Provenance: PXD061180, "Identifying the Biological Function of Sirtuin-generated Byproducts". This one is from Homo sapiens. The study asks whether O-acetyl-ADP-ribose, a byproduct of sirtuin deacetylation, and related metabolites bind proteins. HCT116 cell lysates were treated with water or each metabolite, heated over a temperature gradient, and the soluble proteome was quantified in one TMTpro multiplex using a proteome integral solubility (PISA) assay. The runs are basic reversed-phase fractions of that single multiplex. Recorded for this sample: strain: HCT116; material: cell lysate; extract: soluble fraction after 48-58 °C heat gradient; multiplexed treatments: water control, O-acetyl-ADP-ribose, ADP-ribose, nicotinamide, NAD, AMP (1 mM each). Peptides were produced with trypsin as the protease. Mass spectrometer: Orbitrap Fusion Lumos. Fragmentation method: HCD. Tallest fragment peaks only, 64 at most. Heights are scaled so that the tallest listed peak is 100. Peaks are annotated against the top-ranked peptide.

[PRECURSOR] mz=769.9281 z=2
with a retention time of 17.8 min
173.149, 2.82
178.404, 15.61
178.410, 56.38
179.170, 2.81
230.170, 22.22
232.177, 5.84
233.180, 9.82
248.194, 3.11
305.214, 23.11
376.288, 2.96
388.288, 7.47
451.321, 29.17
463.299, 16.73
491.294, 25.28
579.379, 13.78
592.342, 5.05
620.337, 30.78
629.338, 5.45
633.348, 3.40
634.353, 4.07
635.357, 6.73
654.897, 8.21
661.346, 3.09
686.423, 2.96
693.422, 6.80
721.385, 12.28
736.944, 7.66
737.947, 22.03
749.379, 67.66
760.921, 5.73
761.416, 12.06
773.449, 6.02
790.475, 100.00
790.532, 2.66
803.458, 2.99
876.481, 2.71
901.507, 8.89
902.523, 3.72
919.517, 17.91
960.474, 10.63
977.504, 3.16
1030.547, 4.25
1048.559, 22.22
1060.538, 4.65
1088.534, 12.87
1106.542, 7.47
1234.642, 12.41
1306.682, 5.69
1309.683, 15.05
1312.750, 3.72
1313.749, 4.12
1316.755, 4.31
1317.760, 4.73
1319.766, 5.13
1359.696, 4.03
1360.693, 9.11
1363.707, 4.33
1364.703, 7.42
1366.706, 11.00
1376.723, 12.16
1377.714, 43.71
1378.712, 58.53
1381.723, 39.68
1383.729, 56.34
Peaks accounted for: 451.321 -> y1; 579.379 -> y2; 693.422 -> y3; 790.475 -> y4; 919.517 -> y5; 1048.559 -> y6; 491.294 -> b1; 620.337 -> b2; 749.379 -> b3; 960.474 -> b5; 1088.534 -> b6; 773.449 -> y4-17; 901.507 -> y5-18; 1030.547 -> y6-18; 463.299 -> a1; 592.342 -> a2; 721.385 -> a3; 1060.538 -> a6; 760.921 -> p-18^2+; 761.416 -> p-17^2+; 305.214 -> cleaved tag
Possible sequences:
#1 (tmtpro)-WEEPNQK(tmtpro): 0.99
Mods: a TMTpro tag on the N-terminus and a TMTpro tag on K7 | Precursor mass error: +2.0 ppm | Matched intensity: 46% | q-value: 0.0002 | Protein: Complement C3 (C3, Q2UVX4) | Location: 1219-1225 | Organism: Bos taurus | Observed mass: 1537.842 Da